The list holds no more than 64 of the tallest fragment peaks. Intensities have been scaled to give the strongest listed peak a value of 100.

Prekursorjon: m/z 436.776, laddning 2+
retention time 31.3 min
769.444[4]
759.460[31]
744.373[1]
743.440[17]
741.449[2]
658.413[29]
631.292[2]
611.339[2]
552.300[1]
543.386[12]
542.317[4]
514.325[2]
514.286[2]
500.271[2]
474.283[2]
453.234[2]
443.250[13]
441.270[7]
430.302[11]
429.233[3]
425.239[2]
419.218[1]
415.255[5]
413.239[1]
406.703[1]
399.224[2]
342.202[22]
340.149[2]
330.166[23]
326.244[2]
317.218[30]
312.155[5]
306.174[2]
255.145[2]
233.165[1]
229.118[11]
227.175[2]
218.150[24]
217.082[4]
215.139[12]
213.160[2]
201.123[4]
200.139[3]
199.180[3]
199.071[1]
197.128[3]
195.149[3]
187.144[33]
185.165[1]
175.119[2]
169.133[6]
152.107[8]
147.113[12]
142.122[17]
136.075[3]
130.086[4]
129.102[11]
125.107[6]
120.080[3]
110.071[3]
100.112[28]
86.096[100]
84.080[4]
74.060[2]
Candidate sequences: {"LTDLIVAK": "99%"}
Elemental formula: C40H73N9O12 | Calculated monoisotopic mass: 871.5379 Da | Intensity explained: 76% | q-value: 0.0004
Fragment assignments:
mz,ion
74.060,immonium T
84.080,immonium K-NH3
86.096,immonium L/I
129.102,y1-H2O
130.086,y1-NH3
147.113,y1
185.165,int IV-CO
187.144,a2
197.128,b2-H2O
199.071,int TD-H2O
199.180,int LI-CO
200.139,y2-H2O
201.123,y2-NH3
213.160,int IV
215.139,b2
217.082,int TD
218.150,y2
227.175,int LI
229.118,int DL
312.155,b3-H2O
317.218,y3
326.244,int LIV
330.166,b3
342.202,int DLI
415.255,a4
425.239,b4-H2O
430.302,y4
441.270,int DLIV
443.250,b4
543.386,y5
658.413,y6
741.449,y7-H2O
759.460,y7

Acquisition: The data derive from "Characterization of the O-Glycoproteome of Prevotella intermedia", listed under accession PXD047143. The sample was taken from Prevotella intermedia ATCC 25611 = DSM 20706. Recorded for this sample: strain: ATCC 25611. The enzyme used for digestion was trypsin. Source instrument: Orbitrap Fusion Lumos.